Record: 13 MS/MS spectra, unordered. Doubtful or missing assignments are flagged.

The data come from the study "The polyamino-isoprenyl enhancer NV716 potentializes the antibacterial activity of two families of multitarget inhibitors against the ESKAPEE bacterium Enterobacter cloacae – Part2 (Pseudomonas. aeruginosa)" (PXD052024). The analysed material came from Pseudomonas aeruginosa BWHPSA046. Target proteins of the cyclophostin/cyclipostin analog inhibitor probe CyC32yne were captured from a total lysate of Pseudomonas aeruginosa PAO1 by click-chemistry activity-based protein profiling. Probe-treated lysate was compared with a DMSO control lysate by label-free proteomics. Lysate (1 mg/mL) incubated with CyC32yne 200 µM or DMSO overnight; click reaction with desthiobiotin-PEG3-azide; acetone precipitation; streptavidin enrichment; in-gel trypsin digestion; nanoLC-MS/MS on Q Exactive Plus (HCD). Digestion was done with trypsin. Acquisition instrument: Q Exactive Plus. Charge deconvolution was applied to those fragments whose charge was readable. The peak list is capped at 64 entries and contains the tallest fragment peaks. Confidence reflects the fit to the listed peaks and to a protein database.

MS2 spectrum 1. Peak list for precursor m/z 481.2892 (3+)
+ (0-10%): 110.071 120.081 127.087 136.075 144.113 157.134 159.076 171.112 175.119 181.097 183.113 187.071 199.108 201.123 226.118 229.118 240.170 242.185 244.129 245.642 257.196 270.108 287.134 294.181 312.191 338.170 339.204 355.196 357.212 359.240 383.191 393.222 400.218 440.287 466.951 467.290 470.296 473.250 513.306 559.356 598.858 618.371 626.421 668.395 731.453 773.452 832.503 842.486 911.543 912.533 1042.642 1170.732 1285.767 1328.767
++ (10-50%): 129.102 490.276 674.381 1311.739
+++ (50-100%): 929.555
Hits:
- LDK[Carbamyl]IPTLKPAFR (prob. 0.85)
Monoisotopic mass: 1440.8453 Da
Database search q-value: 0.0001
Peak labels: y8 (929.56), y4 (490.28), y11-NH3 (1311.74), y9 (1042.64), y5 (618.37), y7 (832.50), DK[Carbamyl] internal (287.13), y6 (731.45), b3 (400.22), a2 (201.12), y8-H2O (911.54), b2 (229.12), y1 (175.12), y4++ (245.64), PTLK internal (440.29), IPT-H2O internal (294.18), b3-NH3 (383.19), PT internal (199.11), y11 (1328.77), IPT internal (312.19), PT-H2O internal (181.10), immonium F (120.08), LK internal (242.19), y3 (393.22), b4 (513.31), PT-CO internal (171.11), y4-NH3 (473.25), y10-NH3++ (598.86), y8-NH3 (912.53)

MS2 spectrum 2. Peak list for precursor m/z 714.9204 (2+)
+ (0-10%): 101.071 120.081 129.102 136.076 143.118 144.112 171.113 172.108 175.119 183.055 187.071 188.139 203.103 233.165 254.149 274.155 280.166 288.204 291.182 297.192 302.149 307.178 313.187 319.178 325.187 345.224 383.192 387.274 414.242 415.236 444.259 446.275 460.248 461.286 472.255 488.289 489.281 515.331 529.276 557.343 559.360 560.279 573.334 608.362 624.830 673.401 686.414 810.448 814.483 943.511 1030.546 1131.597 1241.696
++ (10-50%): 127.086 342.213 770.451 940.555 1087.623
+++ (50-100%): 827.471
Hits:
- GIK[Carbamyl]FIGPSAQVIR (prob. 0.90)
Monoisotopic mass: 1427.8249 Da
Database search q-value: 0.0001
Peak labels: y8 (827.47), y9 (940.56), y10 (1087.62), y7 (770.45), b3 (342.21), b4 (489.28), b3-NH3 (325.19), b2 (171.11), a2 (143.12), b4-NH3 (472.26), y1 (175.12), K[Carbamyl]F internal (319.18), immonium F (120.08), K[Carbamyl]F-CO internal (291.18), y12++ (686.41), FIGP internal (415.24), a4 (461.29), y8-NH3 (810.45), y2 (288.20), y3 (387.27), y4 (515.33), y8++ (414.24), y11-NH3 (1241.70), immonium Q (101.07), y6 (673.40)

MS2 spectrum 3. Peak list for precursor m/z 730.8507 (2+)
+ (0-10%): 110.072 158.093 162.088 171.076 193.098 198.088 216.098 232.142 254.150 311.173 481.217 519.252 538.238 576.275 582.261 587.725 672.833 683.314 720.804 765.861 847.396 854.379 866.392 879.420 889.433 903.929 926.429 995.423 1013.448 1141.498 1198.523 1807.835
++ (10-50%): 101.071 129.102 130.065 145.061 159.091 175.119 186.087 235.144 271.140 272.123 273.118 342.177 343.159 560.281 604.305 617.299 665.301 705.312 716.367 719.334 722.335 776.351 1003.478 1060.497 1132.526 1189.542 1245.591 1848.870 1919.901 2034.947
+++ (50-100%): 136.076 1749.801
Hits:
- ASLEGNLAE[Carbamidomethyl]TENR (prob. 0.45)
- ASLEGNLAETE[Carbamidomethyl]NR (prob. 0.30)
Peak labels for the first candidate: y8 (1003.48), y6 (776.35), y9 (1060.50), y1 (175.12), y5 (705.31), y10 (1189.54), parent-NH3++ (722.34), b3-H2O (254.15), y4 (519.25), y7 (889.43), y1-NH3 (158.09)

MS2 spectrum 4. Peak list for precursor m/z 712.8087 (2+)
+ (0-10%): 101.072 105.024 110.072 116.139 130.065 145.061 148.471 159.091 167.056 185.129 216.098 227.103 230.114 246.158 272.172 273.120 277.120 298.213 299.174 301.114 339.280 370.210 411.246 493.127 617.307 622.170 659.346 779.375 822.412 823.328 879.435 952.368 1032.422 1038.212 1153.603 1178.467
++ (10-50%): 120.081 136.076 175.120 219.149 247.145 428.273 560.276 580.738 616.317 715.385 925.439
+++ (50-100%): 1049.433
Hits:
- VFEPEC[Trioxidation]DEPRR (prob. 0.85)
Monoisotopic mass: 1423.6038 Da
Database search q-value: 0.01
Organism: Pseudomonas aeruginosa
Peak labels: y8 (1049.43), a2 (219.15), y3 (428.27), b2 (247.15), immonium F (120.08), y9-H2O++ (580.74), y1 (175.12), PEC[Trioxidation]D internal (493.13), y6 (823.33), y9 (1178.47), FE internal (277.12), y3-NH3 (411.25), EP internal (227.10), PEC[Trioxidation]DE internal (622.17), y7 (952.37), y8-NH3 (1032.42)

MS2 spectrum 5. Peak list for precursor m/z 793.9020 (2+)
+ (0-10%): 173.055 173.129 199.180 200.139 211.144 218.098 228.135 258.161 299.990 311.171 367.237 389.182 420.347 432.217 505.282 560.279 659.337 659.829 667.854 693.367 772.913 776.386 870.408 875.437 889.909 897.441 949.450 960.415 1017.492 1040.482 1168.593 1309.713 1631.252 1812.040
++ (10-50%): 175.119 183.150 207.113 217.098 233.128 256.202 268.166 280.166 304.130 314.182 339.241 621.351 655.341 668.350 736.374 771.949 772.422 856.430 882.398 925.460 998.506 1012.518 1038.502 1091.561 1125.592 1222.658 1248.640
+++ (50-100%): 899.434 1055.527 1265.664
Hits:
- FSSPLGVYDFQK[Carbamyl]R (prob. 0.90)
Monoisotopic mass: 1585.7889 Da
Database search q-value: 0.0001
Organism: Pseudomonas aeruginosa
Peak labels: y8 (1055.53), y10 (1265.66), y6 (899.43), y7 (998.51), y5 (736.37), PL-CO internal (183.15), y1 (175.12), b3-H2O (304.13), y4 (621.35), y8-NH3 (1038.50), y10-NH3 (1248.64), PLG internal (268.17), b2-H2O (217.10), a2 (207.11), PL internal (211.14), PLGV internal (367.24)

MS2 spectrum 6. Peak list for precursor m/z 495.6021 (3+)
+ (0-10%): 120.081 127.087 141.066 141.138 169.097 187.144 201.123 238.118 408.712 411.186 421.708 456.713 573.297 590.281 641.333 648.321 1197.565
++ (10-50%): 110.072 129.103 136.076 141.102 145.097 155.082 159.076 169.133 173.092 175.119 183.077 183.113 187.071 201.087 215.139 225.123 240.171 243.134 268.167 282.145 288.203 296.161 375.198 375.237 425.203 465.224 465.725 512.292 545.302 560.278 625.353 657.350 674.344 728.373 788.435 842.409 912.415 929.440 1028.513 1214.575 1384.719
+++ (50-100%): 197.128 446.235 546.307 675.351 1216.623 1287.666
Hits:
- VPAATGDRAEVEIR at M+1 (prob. 0.30)
Peak labels: y12 (1287.67), b2 (197.13), y11 (1216.62), y1 (175.12), y13 (1384.72), a3 (240.17), a2 (169.13), y2 (288.20), b3 (268.17), y10++ (573.30), b12-NH3++ (590.28)

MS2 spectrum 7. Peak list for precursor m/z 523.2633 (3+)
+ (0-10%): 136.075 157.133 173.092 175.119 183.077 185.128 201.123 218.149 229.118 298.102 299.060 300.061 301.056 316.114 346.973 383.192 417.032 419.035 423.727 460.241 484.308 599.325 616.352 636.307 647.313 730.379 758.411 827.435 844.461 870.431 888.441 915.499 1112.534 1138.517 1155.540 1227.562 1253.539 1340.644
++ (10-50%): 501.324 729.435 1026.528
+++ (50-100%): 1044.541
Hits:
- ALLDSSYK[Carbamyl]YHEAK (prob. 0.25)
- [Carbamyl]-ALLDSSYKYHEAK (prob. 0.05)
Peak labels for the first candidate: a2 (157.13), b2 (185.13), y5 (647.31), y2-NH3 (201.12), y9-NH3 (1138.52), y9 (1155.54), y10-NH3 (1253.54), y2 (218.15), immonium Y (136.08)

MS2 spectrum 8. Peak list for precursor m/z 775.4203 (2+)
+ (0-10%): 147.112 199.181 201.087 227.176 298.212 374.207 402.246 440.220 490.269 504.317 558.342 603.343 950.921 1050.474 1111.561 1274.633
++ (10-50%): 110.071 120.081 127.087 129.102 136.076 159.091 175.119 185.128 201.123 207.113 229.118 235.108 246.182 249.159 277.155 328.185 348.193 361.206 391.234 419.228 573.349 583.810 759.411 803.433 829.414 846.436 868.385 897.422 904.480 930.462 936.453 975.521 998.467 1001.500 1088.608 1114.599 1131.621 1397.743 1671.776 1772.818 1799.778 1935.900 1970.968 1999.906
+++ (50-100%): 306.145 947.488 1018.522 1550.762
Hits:
- AYALLATSADK[Carbamyl]GAVR (prob. 0.90)
Monoisotopic mass: 1548.8260 Da
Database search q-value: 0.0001
Organism: Pseudomonas aeruginosa
Peak labels: b3 (306.15), y10 (1018.52), y9 (947.49), b2 (235.11), immonium Y (136.08), b4 (419.23), y8 (846.44), y10-NH3 (1001.50), y11 (1131.62), y1 (175.12), y9-NH3 (930.46), y7 (759.41), y8-NH3 (829.41), a2 (207.11), a4 (391.23), YAL internal (348.19), y5 (573.35), AL internal (185.13), ALL internal (298.21), LL internal (227.18), b6 (603.34), LL-CO internal (199.18), y4 (402.25)

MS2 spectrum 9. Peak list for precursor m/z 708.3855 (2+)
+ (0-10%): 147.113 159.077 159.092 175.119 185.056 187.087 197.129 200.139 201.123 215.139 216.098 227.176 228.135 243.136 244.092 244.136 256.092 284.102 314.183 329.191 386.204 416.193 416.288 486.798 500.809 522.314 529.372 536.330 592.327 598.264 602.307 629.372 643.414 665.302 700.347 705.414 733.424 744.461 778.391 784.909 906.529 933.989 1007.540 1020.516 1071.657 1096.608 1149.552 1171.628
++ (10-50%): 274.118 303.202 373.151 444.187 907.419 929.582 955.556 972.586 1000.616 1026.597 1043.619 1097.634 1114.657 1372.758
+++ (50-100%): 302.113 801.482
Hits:
- DWAAK[Carbamyl]GTNLLGVK (prob. 0.90)
Monoisotopic mass: 1414.7569 Da
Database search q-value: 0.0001
Organism: Pseudomonas aeruginosa
Peak labels: y8 (801.48), b2 (302.11), a2 (274.12), b3 (373.15), y10 (1043.62), y10-NH3 (1026.60), y11 (1114.66), y11-NH3 (1097.63), y9-NH3 (955.56), y9 (972.59), y3 (303.20), b4 (444.19), b2-H2O (284.10), y1 (147.11), immonium W (159.09), y7 (744.46), TN internal (216.10), NL internal (228.14), y4 (416.29), y6 (643.41), GT internal (159.08), AAK[Carbamyl] internal (314.18), y10++ (522.31), GTNL internal (386.20), b5-NH3 (598.26), y9++ (486.80), y5 (529.37), a4 (416.19), LL internal (227.18), NL-CO internal (200.14)

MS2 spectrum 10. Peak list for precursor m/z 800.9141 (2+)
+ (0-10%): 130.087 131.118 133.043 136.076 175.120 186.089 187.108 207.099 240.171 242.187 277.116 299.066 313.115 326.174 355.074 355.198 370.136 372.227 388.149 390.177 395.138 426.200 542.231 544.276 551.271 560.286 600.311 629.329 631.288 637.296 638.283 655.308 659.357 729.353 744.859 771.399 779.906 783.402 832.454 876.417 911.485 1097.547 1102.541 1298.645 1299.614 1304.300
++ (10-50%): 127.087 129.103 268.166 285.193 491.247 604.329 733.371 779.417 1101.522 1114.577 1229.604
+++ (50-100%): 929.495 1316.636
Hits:
- LK[Carbamyl]SDGQPVEIGGTEK (prob. 0.90)
Monoisotopic mass: 1599.8104 Da
Organism: Pseudomonas aeruginosa
Peak labels: y9 (929.50), y13 (1316.64), y5 (491.25), b2 (285.19), y7 (733.37), y6 (604.33), y11 (1114.58), b2-NH3 (268.17), y1-H2O (129.10), y12 (1229.60), SDGQ internal (388.15), b3 (372.23), b6-NH3 (655.31), y9-H2O (911.49), b3-NH3 (355.20), b5 (544.28), y13-NH3 (1299.61), y11-NH3 (1097.55), GQ internal (186.09), PVE internal (326.17), y1-NH3 (130.09)

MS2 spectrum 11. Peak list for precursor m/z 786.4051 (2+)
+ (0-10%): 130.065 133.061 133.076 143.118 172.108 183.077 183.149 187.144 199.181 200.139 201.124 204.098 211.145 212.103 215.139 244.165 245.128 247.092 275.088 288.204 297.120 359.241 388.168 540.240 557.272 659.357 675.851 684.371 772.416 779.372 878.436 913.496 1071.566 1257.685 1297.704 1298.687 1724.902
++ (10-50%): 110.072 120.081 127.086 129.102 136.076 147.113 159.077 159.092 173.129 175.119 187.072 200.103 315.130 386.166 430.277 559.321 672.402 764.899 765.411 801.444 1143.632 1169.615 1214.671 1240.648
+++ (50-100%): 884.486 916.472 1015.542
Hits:
- DAQAK[Carbamyl]VDELEAALR (prob. 0.90)
Monoisotopic mass: 1570.7951 Da
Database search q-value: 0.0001
Peak labels: y9 (1015.54), y8 (916.47), b3 (315.13), y10-NH3 (1169.62), b4 (386.17), AQ internal (200.10), y1 (175.12), y11-NH3 (1240.65), b2 (187.07), y7 (801.44), a2 (159.08), y5 (559.32), y4 (430.28), y6 (672.40), y2 (288.20), y11 (1257.69), y3 (359.24), b5-NH3 (540.24), b3-H2O (297.12), y12-H2O++ (684.37), AQ-CO internal (172.11), b5 (557.27)

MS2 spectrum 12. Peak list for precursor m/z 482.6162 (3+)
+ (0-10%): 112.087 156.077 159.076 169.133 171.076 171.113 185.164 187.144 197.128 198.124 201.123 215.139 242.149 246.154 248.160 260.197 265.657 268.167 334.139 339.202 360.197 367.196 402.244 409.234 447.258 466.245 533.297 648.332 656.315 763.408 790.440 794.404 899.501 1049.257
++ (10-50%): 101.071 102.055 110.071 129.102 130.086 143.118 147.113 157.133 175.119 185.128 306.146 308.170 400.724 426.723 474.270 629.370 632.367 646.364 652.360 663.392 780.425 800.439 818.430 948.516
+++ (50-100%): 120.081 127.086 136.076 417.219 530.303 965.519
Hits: unassigned

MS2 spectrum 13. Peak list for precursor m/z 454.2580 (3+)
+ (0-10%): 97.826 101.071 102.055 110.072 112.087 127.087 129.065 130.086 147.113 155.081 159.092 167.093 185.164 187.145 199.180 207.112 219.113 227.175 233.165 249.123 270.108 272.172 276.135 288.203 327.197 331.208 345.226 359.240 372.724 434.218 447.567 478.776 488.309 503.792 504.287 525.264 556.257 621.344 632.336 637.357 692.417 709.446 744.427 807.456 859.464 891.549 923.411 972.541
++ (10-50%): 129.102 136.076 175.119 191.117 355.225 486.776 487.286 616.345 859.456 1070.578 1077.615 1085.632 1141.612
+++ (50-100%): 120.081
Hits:
- GAFLIDKE[Carbamidomethyl]GVVR (prob. 0.60)
Peak labels: immonium F (120.08), y8++ (486.78), y9 (1085.63), y1 (175.12), y5 (616.35), y7 (859.46), a2 (101.07), b3 (276.14), y6 (744.43), b2 (129.07), y8 (972.54), y6++ (372.72), immonium R-NH3 (112.09)